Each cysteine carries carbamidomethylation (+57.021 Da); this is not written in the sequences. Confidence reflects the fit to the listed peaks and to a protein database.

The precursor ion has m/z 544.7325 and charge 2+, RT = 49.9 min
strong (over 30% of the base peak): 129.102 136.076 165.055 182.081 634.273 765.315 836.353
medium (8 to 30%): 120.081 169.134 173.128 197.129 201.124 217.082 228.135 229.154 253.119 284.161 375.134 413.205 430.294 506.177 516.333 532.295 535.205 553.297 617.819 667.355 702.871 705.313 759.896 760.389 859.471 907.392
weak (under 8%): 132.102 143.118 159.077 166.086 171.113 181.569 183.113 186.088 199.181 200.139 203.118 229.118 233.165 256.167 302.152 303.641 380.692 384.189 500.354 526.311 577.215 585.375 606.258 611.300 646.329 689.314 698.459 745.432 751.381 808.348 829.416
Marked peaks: 182.08 = y1 +Y | 253.12 = y2 +A | 535.21 = b4 | 634.27 = b5 +V | 765.32 = b6 +M | 836.35 = b7 +A | 907.39 = b8 +A | 375.13 = int. CDV | 506.18 = int. MCDV | 136.08 = immonium Y
Interpretation: KMCDVMAAY, 99%
PTMs: only the fixed ones | Monoisotopic mass: 1087.4501 Da | Precursor error: +0.4 ppm | Species: Homo sapiens

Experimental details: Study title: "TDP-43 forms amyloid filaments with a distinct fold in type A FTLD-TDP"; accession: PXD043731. Organism of origin: Homo sapiens. The proteins had been digested by chymotrypsin. Acquisition details: instrument Orbitrap Eclipse, fragmentation HCD.